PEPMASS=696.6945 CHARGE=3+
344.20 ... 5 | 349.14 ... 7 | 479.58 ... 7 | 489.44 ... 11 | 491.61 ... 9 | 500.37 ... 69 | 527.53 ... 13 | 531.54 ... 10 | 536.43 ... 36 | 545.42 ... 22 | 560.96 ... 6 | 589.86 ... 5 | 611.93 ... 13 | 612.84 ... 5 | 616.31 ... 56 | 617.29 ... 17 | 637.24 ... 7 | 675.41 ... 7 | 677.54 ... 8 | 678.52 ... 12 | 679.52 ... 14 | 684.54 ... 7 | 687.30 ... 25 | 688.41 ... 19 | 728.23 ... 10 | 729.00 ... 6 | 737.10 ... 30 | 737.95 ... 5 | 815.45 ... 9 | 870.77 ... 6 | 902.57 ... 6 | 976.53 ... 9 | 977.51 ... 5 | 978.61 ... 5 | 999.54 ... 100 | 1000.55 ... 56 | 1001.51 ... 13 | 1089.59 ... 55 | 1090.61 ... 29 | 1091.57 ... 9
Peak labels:
y7++ 344.20
y3 349.14
y10++ 500.37
b11-H2O++ 536.43
b11++ 545.42
y6 616.31
y6 isotope 617.29
b13++ 637.24
y7 687.30
b15++ 737.10
y8 815.45
y9 902.57
b10 976.53
b10 isotope 977.51
y10 999.54
y10 isotope 1000.55
b11 1089.59
b11 isotope 1090.61
Potential peptides:
* KSTTQQSGASLPSQAPGLSSR 90%
Explained intensity: 73%
Bond coverage: 7 of 20
Source protein: Uncharacterized protein (D5086_015457, A0ACC4BRV9)
Residues whose order the peaks leave open: K1-S10, P16-L18, S19-R21

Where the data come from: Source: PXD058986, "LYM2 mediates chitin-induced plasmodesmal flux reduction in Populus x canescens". The biological source of the sample is Populus tremula x Populus alba. Cleavage enzyme: trypsin. Instrument = LTQ Orbitrap Velos. MS2 resolution: low (0.5 m/z tolerance).